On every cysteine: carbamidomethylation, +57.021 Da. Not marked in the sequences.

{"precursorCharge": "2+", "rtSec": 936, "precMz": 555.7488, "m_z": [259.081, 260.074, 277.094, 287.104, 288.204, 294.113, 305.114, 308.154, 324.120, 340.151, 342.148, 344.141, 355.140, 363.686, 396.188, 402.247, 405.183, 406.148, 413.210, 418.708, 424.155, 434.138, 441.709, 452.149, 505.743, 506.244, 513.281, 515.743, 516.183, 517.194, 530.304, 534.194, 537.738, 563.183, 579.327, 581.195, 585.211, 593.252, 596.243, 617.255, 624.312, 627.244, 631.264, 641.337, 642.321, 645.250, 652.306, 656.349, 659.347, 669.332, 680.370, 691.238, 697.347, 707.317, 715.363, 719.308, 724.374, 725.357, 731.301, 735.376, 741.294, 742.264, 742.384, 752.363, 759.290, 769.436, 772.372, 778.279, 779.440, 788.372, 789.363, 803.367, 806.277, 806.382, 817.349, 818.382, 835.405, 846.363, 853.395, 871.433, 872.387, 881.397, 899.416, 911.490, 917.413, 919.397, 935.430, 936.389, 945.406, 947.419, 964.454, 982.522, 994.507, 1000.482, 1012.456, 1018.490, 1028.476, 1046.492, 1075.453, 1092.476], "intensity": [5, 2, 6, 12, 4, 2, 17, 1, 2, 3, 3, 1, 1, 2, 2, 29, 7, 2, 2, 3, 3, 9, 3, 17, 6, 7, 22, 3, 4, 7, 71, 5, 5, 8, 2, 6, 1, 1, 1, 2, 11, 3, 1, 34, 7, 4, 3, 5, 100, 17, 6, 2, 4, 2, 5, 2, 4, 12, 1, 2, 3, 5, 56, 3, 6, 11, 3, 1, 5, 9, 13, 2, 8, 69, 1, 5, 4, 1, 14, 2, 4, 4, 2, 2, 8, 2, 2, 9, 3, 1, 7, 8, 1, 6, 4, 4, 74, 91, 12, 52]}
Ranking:
1. [+27.9949]-FEM[+15.9949]EQNLR, 80%
Neutral mass: 1109.483 Da
What each peak is:
  659.35 y5
  530.30 y4
  806.38 y6
  742.38 y6-64
  641.34 y5-18
  402.25 y3
  513.28 y4-17
  452.15 b3
  305.11 b2
  789.36 y6-17
  287.10 b2-18
  936.39 b7
  788.37 y6-18
  434.14 b3-18
  806.28 b6-17
  917.41 y7-18
  563.18 b4-18
  642.32 y5-17
  517.19 b4-64
  581.20 b4
  645.25 b5-64
  872.39 b7-64
  288.20 y2
  424.16 a3
  691.24 b5-18
  935.43 y7
  871.43 y7-64

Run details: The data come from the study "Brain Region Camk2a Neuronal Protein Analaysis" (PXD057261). The biological material was derived from Mus musculus. Sample details: extract: BONCAT-labelled protein enrichment (DBCO beads). The digesting enzyme was trypsin. Instrument used: timsTOF Pro.